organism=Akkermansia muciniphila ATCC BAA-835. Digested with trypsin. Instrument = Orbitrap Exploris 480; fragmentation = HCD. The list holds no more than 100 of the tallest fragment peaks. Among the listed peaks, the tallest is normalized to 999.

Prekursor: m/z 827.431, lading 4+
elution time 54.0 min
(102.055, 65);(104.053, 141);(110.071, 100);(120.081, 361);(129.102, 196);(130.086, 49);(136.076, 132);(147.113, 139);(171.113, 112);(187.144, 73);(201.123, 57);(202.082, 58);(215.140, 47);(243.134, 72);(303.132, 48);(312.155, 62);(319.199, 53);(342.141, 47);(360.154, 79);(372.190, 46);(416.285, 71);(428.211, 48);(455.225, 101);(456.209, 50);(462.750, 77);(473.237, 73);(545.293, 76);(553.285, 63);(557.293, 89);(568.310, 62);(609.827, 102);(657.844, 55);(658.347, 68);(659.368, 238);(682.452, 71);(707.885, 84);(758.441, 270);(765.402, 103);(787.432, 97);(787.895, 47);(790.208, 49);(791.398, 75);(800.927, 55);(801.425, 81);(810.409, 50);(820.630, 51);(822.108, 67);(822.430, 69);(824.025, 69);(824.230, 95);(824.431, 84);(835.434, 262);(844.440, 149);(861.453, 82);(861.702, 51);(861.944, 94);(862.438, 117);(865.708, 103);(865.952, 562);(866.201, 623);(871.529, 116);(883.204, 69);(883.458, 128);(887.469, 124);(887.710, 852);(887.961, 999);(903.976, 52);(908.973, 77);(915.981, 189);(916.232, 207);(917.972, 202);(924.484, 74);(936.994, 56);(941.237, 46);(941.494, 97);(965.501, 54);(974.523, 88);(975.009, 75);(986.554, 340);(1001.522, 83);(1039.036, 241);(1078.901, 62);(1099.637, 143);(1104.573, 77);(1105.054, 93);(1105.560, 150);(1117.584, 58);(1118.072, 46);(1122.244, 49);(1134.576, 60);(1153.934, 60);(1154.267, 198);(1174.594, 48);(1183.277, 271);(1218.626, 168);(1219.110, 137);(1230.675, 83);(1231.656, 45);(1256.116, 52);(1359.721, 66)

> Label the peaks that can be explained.
| m/z | ion |
|---|---|
| 102.055 | E immonium |
| 104.053 | M immonium |
| 120.081 | F immonium |
| 129.102 | y1-H2O |
| 130.086 | y1-NH3 |
| 136.076 | Y immonium |
| 147.113 | y1 |
| 312.155 | internal-PVD |
| 416.285 | y4 |
| 553.285 | b10^2+ |
| 557.293 | b5 |
| 609.827 | b11^2+ |
| 658.347 | b12^2+ |
| 659.368 | y6 |
| 707.885 | b13^2+ |
| 758.441 | y7 |
| 765.402 | b14^2+ |
| 791.398 | b7 |
| 800.927 | b15^2+ |
| 801.425 | y14-H2O^2+ |
| 835.434 | b16-H2O^2+ |
| 844.440 | b16^2+ |
| 862.438 | b8 |
| 871.529 | y8 |
| 883.458 | b24^3+ |
| 908.973 | b17-H2O^2+ |
| 917.972 | b17^2+ |
| 965.501 | b18-H2O^2+ |
| 974.523 | b18^2+ |
| 986.554 | y9 |
| 1039.036 | b19^2+ |
| 1099.637 | y10 |
| 1104.573 | b20^2+ |
| 1105.560 | b10 |
| 1218.626 | b11 |
| 1230.675 | y11 |
| 1359.721 | y12 |

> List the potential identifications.
GRIETYAAKDIPVDASFLEMLDIVNEGLVK (prob. 90%)